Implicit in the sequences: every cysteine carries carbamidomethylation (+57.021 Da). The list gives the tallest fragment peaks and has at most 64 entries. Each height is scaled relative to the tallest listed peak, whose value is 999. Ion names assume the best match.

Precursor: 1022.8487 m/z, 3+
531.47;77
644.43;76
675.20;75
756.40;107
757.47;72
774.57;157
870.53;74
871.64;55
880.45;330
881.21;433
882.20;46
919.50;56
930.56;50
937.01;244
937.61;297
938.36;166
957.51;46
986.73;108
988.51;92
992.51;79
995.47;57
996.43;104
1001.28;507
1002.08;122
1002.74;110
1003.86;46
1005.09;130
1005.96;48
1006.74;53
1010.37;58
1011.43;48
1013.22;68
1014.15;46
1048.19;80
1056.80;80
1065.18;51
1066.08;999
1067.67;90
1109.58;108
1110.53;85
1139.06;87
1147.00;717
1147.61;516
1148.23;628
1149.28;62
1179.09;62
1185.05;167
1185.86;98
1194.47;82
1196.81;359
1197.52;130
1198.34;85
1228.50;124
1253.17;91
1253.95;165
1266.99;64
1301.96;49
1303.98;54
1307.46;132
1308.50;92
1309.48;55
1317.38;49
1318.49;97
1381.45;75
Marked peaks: 1048.19 y10 | 880.45 y17^2 | 937.01 y18^2 +I | 1001.28 y19^2 +Q | 1147.00 y21^2 +YE | 1196.81 y22^2 +V | 1253.17 y23^2 +L | 1317.38 y24^2 +E | 675.20 b6 | 1194.47 b10 | 1307.46 b11 +I | 1308.50 b11 13C
Best match: LTAFELVYEQIPATLITDSM(ox)AAAAM(ox)AHR, probability 90%
Calculated monoisotopic mass: 3065.5202 Da
Share of listed intensity explained: 29%
Taxon: Mus musculus
Measured neutral mass: 3065.524 Da
Order taken from the database: L1-F4, Y8-E9, P12-D18, S19-R28

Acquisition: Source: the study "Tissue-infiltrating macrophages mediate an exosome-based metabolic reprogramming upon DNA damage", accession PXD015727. Sample from Mus musculus. Cleavage enzyme: trypsin. Recorded on LTQ Orbitrap. Fragment masses are of low resolution, good to about 0.5 m/z.